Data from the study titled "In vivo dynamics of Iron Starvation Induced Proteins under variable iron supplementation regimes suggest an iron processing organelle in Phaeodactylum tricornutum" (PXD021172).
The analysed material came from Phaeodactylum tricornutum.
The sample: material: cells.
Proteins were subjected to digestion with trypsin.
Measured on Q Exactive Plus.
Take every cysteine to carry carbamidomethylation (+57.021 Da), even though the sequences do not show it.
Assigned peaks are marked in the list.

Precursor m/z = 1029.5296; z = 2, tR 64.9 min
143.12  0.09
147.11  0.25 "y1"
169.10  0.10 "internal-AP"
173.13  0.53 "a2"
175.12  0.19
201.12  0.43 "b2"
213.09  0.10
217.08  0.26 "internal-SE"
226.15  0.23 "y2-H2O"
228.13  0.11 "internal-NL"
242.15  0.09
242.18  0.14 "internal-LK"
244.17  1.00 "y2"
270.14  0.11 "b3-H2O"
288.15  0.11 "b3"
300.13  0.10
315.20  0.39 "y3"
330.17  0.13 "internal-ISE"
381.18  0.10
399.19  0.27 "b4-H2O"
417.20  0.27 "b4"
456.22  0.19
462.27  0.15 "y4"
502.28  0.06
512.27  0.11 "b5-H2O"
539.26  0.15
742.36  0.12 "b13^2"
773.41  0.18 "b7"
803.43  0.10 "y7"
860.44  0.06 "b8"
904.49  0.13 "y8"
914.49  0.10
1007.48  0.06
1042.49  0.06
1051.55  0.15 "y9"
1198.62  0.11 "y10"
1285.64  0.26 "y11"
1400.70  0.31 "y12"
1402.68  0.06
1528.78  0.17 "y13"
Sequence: SISELKDSFFTNNLFAPK
Confidence in the match: very strong
Could also be: -
Theoretical neutral mass: 2057.0470 Da; Error: -1.1 ppm; Explained intensity: 82%; Bonds covered: 15 of 17; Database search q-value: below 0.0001; Source protein: Uncharacterized protein (PTTT1_LOCUS18543, A0A8J9T1M9); Position in protein: 180-197; Precursor neutral mass: 2057.045 Da; Order not shown by the fragments: S1-I2